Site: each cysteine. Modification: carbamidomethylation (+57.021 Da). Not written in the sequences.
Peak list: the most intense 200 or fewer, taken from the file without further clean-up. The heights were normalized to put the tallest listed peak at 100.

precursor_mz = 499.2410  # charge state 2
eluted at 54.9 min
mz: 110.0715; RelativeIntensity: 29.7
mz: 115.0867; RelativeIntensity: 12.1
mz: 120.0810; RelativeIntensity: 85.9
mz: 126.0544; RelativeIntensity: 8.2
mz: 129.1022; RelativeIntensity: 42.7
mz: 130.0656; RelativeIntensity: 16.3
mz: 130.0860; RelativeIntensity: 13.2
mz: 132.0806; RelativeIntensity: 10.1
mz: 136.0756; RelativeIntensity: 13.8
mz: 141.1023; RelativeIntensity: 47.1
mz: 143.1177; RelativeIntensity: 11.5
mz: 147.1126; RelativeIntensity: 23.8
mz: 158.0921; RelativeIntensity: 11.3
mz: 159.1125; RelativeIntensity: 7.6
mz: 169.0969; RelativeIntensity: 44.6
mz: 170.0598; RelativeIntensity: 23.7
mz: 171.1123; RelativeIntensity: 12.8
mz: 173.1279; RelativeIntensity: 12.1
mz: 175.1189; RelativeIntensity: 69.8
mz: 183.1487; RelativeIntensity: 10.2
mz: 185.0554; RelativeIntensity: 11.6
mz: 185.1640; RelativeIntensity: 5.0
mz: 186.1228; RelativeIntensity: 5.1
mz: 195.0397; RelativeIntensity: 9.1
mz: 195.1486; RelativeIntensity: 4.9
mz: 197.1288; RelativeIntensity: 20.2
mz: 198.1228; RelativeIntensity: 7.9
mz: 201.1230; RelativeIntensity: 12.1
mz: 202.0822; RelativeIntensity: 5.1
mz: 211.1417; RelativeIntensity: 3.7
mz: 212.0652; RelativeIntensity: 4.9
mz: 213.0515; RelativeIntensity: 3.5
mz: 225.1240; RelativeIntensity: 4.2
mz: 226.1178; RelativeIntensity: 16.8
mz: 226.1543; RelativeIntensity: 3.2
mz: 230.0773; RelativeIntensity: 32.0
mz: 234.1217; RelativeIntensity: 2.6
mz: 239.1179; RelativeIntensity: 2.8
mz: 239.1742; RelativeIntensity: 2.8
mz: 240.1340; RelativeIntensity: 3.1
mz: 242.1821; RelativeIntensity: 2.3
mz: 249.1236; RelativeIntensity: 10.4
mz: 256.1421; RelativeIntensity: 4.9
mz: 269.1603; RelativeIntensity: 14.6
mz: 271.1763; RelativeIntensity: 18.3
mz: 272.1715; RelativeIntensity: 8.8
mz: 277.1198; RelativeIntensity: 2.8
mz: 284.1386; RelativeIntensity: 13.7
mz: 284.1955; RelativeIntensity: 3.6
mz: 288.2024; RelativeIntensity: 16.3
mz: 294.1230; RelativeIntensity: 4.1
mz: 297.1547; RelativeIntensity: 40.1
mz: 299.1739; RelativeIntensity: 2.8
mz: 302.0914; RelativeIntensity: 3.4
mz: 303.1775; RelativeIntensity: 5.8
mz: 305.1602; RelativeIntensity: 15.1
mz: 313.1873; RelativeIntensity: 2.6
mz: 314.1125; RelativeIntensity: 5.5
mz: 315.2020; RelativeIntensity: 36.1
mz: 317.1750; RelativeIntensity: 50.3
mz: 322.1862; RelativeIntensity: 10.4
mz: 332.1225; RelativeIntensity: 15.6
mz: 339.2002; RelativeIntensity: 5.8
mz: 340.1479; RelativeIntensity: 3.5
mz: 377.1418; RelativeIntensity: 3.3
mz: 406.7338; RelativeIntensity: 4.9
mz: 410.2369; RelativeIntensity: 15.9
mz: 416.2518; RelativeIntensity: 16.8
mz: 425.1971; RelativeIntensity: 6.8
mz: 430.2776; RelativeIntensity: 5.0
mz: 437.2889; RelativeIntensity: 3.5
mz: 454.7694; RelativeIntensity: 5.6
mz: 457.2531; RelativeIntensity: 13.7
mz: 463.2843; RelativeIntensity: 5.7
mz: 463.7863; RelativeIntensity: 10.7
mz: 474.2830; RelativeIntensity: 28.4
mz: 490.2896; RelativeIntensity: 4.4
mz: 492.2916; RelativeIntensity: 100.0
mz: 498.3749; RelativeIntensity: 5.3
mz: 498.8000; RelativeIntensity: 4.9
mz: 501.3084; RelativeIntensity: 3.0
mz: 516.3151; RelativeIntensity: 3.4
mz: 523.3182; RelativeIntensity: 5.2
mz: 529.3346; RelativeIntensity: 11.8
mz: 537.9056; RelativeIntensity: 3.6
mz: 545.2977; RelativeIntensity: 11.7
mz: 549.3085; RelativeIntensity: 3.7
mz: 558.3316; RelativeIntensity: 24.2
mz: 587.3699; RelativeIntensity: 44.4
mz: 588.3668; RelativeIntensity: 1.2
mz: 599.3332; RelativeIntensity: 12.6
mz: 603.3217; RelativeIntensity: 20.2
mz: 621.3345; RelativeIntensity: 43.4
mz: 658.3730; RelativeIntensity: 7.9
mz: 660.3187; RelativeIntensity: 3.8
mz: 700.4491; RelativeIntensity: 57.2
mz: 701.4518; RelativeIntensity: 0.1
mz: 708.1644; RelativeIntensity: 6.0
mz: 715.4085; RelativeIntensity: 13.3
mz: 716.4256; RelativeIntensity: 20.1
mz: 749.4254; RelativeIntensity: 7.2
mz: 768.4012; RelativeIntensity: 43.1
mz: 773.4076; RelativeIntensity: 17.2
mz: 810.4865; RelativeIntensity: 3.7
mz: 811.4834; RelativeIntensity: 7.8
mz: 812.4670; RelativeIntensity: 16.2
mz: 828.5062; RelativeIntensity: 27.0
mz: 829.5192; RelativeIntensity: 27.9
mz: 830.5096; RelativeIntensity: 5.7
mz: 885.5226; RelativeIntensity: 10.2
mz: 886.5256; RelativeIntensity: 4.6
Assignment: DNFEGLFR (99%)
Mods: none
Theoretical neutral mass: 996.4665 Da
Mass error: +1.0 ppm
Order not fixed by the main ion series: D1-N2, G5-L6
Peak assignments: 175.1189 is y(1) +R, 322.1862 is y(2) +F, 492.2916 is y(4) +GL, 621.3345 is y(5) +E, 768.4012 is y(6) +F, 230.0773 is b(2) +DN, 377.1418 is b(3) +F, 158.0921 is y(1)-NH3, 305.1602 is y(2)-NH3, 474.2830 is y(4)-H2O, 603.3217 is y(5)-H2O, 212.0652 is b(2)-H2O, 213.0515 is b(2)-NH3, 202.0822 is a(2), 120.0810 is F immonium
Further peaks fit a co-eluting peptide: WPWITPAK, 2+, precursor 499.78. Ions: 147.1126 is y(1), 284.1386 is b(2), 315.2020 is y(3), 416.2518 is y(4), 529.3346 is y(5), 715.4085 is y(6), 812.4670 is y(7)

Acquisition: The biological material was derived from Apis mellifera. Nurse bee antennae homogenized in liquid nitrogen, urea/thiourea/CHAPS lysis, trypsin digestion, high pH reversed-phase fractionation into 7 fractions; nano-LC-MS/MS on Q Exactive HF with EASY-nLC 1200; label-free quantification in PEAKS. Enzyme used for proteolysis: trypsin.